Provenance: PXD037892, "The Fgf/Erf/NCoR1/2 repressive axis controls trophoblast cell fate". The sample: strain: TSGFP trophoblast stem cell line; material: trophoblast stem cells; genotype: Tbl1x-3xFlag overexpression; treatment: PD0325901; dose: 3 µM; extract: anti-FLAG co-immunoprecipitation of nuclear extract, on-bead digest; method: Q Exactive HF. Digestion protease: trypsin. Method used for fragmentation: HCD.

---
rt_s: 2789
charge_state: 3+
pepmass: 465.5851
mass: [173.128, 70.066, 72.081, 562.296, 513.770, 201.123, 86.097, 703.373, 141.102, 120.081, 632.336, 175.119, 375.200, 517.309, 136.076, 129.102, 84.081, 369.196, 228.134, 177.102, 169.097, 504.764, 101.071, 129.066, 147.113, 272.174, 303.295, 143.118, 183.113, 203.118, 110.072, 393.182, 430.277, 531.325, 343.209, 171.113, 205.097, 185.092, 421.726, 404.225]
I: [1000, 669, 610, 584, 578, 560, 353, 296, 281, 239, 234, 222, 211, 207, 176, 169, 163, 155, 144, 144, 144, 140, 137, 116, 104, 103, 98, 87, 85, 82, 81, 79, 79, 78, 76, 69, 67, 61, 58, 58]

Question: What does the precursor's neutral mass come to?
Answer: 1393.733 Da, calculated as (m/z − 1.00728) × 3.

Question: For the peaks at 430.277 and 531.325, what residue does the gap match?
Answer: Taking the difference yields 101.048, in agreement with threonine (T), residue mass 101.048.

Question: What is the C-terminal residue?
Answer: Arginine, i.e. R.

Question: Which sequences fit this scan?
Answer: SLAPPSSSHTAIAR, probability 0.99

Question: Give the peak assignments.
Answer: 70.066 P immonium, 86.097 L/I immonium, 110.072 H immonium, 141.102 internal AP-CO, 169.097 internal AP, 173.128 a2, 175.119 y1, 183.113 b2-H2O, 185.092 internal PS, 201.123 b2, 375.200 y11^3+, 421.726 y8^2+, 430.277 y4, 504.764 y10-H2O^2+, 513.770 y10^2+, 531.325 y5, 562.296 y11^2+